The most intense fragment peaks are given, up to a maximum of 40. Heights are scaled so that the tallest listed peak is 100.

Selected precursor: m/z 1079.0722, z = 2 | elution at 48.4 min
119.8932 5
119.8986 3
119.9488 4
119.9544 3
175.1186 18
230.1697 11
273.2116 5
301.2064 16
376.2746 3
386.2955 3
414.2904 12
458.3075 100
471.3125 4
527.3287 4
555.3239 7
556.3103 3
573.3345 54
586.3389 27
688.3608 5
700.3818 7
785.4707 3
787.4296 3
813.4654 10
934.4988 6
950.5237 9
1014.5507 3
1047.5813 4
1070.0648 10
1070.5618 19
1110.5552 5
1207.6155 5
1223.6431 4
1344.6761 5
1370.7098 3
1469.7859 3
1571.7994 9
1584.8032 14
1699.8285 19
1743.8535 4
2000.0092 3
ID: [TMT6plex]-AIGDNLHC[Carbamidomethyl]IFVDN[Deamidated]GLLR
Reliability: firm, 99%
Mods: a TMT 6/10/11-plex tag on the N-terminus, carbamidomethylation on C8 and deamidation on N13 | Calculated monoisotopic mass: 2156.1251 Da | Precursor mass error: +2.2 ppm | Intensity explained: 92% | Cleavages seen: 14 of 16 | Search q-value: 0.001
Annotated peaks:
119.8932 5 unassigned
119.8986 3 unassigned
119.9488 4 unassigned
119.9544 3 unassigned
175.1186 18 y1
230.1697 11 intact tag
273.2116 5 a1
301.2064 16 b1
376.2746 3 unassigned
386.2955 3 a2
414.2904 12 b2
458.3075 100 y4
471.3125 4 b3
527.3287 4 unassigned
555.3239 7 unassigned
556.3103 3 y5-NH3
573.3345 54 y5
586.3389 27 b4
688.3608 5 y6
700.3818 7 b5
785.4707 3 a6
787.4296 3 y7
813.4654 10 b6
934.4988 6 y8
950.5237 9 b7
1014.5507 3 unassigned
1047.5813 4 y9
1070.0648 10 parent-H2O++
1070.5618 19 parent-NH3++
1110.5552 5 b8
1207.6155 5 y10
1223.6431 4 b9
1344.6761 5 y11
1370.7098 3 b10
1469.7859 3 b11
1571.7994 9 y13
1584.8032 14 b12
1699.8285 19 b13
1743.8535 4 y15
2000.0092 3 unassigned

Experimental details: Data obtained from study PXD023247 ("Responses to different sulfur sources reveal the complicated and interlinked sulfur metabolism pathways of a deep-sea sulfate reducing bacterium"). The biological source of the sample is Oceanidesulfovibrio marinus. Sample conditions: run type: fraction series; strain: CS1; material: cells. Digest: trypsin. Acquired on Q Exactive Plus with HCD.